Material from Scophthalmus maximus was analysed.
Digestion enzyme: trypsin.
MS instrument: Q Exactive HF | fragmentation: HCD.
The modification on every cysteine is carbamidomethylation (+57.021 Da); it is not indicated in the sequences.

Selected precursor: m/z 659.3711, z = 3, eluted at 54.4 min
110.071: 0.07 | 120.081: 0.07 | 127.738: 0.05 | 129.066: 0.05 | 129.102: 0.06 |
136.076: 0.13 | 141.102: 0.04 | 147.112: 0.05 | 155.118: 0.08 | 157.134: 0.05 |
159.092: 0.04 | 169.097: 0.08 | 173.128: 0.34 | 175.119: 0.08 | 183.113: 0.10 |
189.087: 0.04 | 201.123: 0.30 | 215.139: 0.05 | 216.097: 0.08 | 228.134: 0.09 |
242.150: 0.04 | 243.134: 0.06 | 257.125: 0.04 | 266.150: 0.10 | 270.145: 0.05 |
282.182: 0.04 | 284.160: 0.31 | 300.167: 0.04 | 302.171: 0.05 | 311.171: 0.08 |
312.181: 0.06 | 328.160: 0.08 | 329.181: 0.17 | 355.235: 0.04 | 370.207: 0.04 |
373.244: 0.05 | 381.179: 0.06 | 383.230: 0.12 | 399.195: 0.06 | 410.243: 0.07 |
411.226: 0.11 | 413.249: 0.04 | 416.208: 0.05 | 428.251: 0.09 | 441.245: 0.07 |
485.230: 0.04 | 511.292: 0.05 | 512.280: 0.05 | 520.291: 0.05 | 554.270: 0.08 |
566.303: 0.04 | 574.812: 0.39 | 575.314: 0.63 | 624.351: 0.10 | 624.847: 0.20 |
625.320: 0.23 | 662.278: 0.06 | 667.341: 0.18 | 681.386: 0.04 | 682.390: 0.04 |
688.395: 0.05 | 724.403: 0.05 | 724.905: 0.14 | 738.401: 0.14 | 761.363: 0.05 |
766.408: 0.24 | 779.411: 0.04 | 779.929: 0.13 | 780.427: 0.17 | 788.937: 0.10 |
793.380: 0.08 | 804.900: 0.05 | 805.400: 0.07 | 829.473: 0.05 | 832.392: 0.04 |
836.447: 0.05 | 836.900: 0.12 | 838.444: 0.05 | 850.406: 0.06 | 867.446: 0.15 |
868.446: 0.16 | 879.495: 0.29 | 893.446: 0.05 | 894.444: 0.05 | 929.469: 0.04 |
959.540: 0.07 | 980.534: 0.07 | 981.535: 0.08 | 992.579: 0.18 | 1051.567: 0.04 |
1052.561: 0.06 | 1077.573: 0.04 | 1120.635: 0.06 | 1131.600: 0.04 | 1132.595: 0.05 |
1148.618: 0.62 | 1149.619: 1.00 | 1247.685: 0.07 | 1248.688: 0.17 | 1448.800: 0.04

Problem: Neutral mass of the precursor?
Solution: M = (m/z − 1.00728) × 3 = 1975.091 Da.

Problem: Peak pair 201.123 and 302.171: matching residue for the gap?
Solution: The peaks are 101.048 apart, matching threonine (T) with residue mass 101.048.

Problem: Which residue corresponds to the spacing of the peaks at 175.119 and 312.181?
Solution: That is a gap of 137.062, so it matches histidine (H) (residue mass 137.059).

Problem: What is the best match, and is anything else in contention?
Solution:
#1 ISTVQSIVPALEIANQHR | 99%

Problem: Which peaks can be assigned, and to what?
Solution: 110.07 imm H | 173.13 a(2) | 175.12 y(1) | 183.11 b(2)-H2O | 201.12 b(2) | 282.18 int PAL | 284.16 b(3)-H2O | 302.17 b(3) | 311.17 int TVQ-H2O | 312.18 y(2) | 329.18 int TVQ | 383.23 b(4)-H2O | 411.23 int PALE | 428.25 int VQSI | 511.29 b(5)-H2O | 566.30 y(10)-NH3^2 | 574.81 y(10)^2 | 624.35 y(11)^2 | 625.32 y(5) | 724.40 y(13)^2 | 738.40 y(6) | 779.93 y(14)-NH3^2 | 780.43 y(14)-NH3^2 13C | 850.41 y(7)-NH3 | 867.45 y(7) | 868.45 y(7) 13C | 879.50 y(16)-H2O^2 | 980.53 y(8) | 981.54 y(8) 13C | 1051.57 y(9) | 1131.60 y(10)-NH3 | 1132.60 y(10)-NH3 13C | 1148.62 y(10) | 1247.69 y(11)

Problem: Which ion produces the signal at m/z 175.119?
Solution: You are looking at y(1) at m/z 175.119, which corresponds to the last residue (R), charge 1+.

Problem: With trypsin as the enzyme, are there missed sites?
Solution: Zero.

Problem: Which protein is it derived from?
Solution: 60 kDa heat shock protein, mitochondrial (F2P81_021677, A0A6A4S5Y4), residues 337 to 354 (shared; other genes: 2).